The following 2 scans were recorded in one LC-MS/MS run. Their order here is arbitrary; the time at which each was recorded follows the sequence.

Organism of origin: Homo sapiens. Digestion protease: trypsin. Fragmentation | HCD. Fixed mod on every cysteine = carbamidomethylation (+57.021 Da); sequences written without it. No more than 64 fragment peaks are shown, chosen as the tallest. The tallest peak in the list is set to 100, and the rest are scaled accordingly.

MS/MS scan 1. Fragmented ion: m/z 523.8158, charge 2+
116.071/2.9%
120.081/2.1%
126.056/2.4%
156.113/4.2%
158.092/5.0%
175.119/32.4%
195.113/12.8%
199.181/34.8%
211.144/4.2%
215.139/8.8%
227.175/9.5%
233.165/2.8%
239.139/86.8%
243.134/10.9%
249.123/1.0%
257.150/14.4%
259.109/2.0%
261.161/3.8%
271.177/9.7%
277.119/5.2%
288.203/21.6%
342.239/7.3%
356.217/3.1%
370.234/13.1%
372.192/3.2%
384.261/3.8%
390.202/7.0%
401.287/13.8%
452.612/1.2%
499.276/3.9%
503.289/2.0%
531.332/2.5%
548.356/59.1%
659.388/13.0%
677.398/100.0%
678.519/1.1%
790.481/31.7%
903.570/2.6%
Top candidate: [Acetyl]-TLIEFLLR (prob. 0.99)
Annotated peaks: 116.071: a1; 120.081: F immonium; 158.092: y1-NH3; 175.119: y1; 199.181: LI-CO internal; 215.139: IE-CO internal; 227.175: LI internal; 233.165: FL-CO internal; 239.139: b2-H2O; 243.134: IE internal; 249.123: EF-CO internal; 257.150: b2; 259.109: EF-H2O internal; 261.161: FL internal; 271.177: y2-NH3; 277.119: EF internal; 288.203: y2; 342.239: a3; 356.217: LIE internal; 370.234: b3; 372.192: IEF-H2O internal; 384.261: y3-NH3; 390.202: IEF internal; 401.287: y3; 499.276: b4; 503.289: LIEF internal; 531.332: y4-NH3; 548.356: y4; 659.388: y5-H2O; 677.398: y5; 790.481: y6; 903.570: y7
RT (min): 56.5

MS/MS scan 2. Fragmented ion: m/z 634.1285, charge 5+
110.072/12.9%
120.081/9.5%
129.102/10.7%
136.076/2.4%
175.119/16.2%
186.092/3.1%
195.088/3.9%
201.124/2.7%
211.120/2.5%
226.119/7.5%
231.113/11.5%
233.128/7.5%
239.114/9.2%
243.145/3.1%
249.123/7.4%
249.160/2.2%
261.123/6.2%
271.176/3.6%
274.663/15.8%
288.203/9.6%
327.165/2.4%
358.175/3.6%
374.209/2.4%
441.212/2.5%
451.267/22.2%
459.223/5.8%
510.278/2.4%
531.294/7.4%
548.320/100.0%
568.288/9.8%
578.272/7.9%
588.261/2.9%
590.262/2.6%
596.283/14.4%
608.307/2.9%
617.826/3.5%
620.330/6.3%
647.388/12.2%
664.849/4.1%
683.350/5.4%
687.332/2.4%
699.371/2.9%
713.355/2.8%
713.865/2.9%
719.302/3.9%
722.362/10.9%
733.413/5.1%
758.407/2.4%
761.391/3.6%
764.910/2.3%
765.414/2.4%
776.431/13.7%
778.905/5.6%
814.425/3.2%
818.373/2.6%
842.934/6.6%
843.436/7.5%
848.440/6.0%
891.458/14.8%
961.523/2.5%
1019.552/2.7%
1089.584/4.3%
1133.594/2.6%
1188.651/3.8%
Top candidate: EFVTHPKWAHLDIAGVMTNKDEVPYLR (prob. 0.99)
Annotated peaks: 110.072: H immonium; 120.081: F immonium; 136.076: Y immonium; 175.119: y1; 201.124: VT internal; 211.120: TH-CO internal; 233.128: PY-CO internal; 239.114: TH internal; 243.145: NK internal; 249.123: a2; 261.123: PY internal; 271.176: y2-NH3; 274.663: y4++; 288.203: y2; 358.175: b3-H2O; 374.209: PYL internal; 451.267: y3; 459.223: b4-H2O; 510.278: y8++; 531.294: y4-NH3; 548.320: y4; 596.283: b5-H2O; 608.307: b10-H2O++; 617.826: y10++; 620.330: PKWAH internal; 647.388: y5; 664.849: b11-H2O++; 683.350: y11++; 722.362: b12-H2O++; 733.413: PKWAHL internal; 761.391: y13++; 776.431: y6; 778.905: b13-H2O++; 814.425: b14-H2O++; 842.934: b15-H2O++; 843.436: b15-H2O++ iso1; 891.458: y7; 1019.552: y8; 1133.594: y9
RT (min): 43.6